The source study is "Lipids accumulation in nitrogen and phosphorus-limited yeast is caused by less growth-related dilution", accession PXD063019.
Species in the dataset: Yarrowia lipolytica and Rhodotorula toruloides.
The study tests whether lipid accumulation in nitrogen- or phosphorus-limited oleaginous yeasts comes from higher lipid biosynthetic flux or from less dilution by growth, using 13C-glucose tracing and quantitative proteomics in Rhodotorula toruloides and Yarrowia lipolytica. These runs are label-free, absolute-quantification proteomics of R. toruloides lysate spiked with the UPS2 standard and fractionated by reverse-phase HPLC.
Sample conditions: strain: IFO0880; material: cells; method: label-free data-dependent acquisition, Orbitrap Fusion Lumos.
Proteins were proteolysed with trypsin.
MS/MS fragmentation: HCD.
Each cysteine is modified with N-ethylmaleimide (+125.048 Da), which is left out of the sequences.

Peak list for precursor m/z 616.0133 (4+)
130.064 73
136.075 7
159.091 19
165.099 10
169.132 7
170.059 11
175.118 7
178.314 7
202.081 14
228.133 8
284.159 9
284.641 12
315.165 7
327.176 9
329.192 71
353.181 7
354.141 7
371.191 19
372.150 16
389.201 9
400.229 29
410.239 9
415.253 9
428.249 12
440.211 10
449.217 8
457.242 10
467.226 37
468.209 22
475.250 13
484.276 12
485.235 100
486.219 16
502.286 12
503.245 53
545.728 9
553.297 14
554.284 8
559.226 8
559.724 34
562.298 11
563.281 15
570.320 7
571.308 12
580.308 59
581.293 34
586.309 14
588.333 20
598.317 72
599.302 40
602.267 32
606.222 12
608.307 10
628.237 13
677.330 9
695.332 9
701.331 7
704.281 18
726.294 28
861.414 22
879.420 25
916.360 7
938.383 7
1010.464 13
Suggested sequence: YPSFISPSMPVPTSSEDWAPGR plus an iron(III) ion in place of three protons (+52.911 Da), site not determined
Confidence: 40%
Also possible: anything else - 60%
Measured neutral mass: 2460.024 Da
Ion assignments: y3 = 329.192 | a5 = 580.308 | y4 = 400.229 | y13++ = 726.294 | b8 = 879.420 | b8-H2O = 861.414 | Imm-W = 159.091 | y5 = 586.309 | y11++ = 628.237 | b9 = 1010.464 | y3++ = 165.099 | b5 = 608.307 | b6 = 695.332 | b6-H2O = 677.330 | Imm-Y = 136.075 | y1 = 175.118 | y6 = 701.331